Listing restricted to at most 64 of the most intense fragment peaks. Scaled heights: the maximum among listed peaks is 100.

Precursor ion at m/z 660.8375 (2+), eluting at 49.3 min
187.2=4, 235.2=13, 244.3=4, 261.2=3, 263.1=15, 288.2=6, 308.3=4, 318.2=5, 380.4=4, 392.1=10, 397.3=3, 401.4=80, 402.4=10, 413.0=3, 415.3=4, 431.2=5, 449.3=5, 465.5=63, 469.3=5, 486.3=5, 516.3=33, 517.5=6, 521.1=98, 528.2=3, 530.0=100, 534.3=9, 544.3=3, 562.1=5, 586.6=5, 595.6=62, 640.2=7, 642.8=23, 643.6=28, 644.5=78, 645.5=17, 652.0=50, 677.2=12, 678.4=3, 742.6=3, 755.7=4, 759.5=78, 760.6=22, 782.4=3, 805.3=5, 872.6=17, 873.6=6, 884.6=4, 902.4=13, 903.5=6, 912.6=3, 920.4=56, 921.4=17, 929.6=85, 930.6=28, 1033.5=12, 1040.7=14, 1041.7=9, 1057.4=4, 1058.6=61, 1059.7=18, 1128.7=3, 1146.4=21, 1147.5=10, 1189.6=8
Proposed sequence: MMEGLDKDIIR, probability 99%
Modified residues: none | Chemical formula: C55H97N15O18S2 | Monoisotopic mass: 1319.6577 Da | Precursor mass error: +2.0 ppm | Bonds covered: 9 of 10 | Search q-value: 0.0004 | Neutral mass: 1319.660 Da
Ions assigned:
187.2=4 [?], 235.2=13 [a(2)], 244.3=4 [?], 261.2=3 [?], 263.1=15 [b(2)], 288.2=6 [y(2)], 308.3=4 [?], 318.2=5 [?], 380.4=4 [y(6)²⁺], 392.1=10 [b(3)], 397.3=3 [?], 401.4=80 [y(3)], 402.4=10 [y(3) isotope], 413.0=3 [?], 415.3=4 [?], 431.2=5 [b(4)-H2O], 449.3=5 [b(4)], 465.5=63 [y(8)²⁺], 469.3=5 [?], 486.3=5 [?], 516.3=33 [y(4)], 517.5=6 [y(4) isotope], 521.1=98 [?], 528.2=3 [?], 530.0=100 [y(9)²⁺], 534.3=9 [a(5)], 544.3=3 [b(5)-H2O], 562.1=5 [b(5)], 586.6=5 [?], 595.6=62 [y(10)²⁺], 640.2=7 [?], 642.8=23 [?], 643.6=28 [?], 644.5=78 [y(5)], 645.5=17 [y(5) isotope], 652.0=50 [p-H2O²⁺], 677.2=12 [b(6)], 678.4=3 [b(6) isotope], 742.6=3 [?], 755.7=4 [?], 759.5=78 [y(6)], 760.6=22 [y(6) isotope], 782.4=3 [?], 805.3=5 [b(7)], 872.6=17 [y(7)], 873.6=6 [y(7) isotope], 884.6=4 [?], 902.4=13 [b(8)-H2O], 903.5=6 [?], 912.6=3 [y(8)-NH3], 920.4=56 [b(8)], 921.4=17 [b(8) isotope], 929.6=85 [y(8)], 930.6=28 [y(8) isotope], 1033.5=12 [b(9)], 1040.7=14 [y(9)-H2O], 1041.7=9 [y(9)-H2O isotope], 1057.4=4 [?], 1058.6=61 [y(9)], 1059.7=18 [y(9) isotope], 1128.7=3 [b(10)-H2O], 1146.4=21 [?], 1147.5=10 [?], 1189.6=8 [y(10)]

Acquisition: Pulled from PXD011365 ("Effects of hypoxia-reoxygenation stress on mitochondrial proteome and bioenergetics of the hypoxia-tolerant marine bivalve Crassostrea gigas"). The sample was prepared from Magallana gigas. Experimental condition: material: gill mitochondria. The sample was digested using trypsin. Fragmentation by CID. The fragment scans are low resolution (about ±0.5 m/z).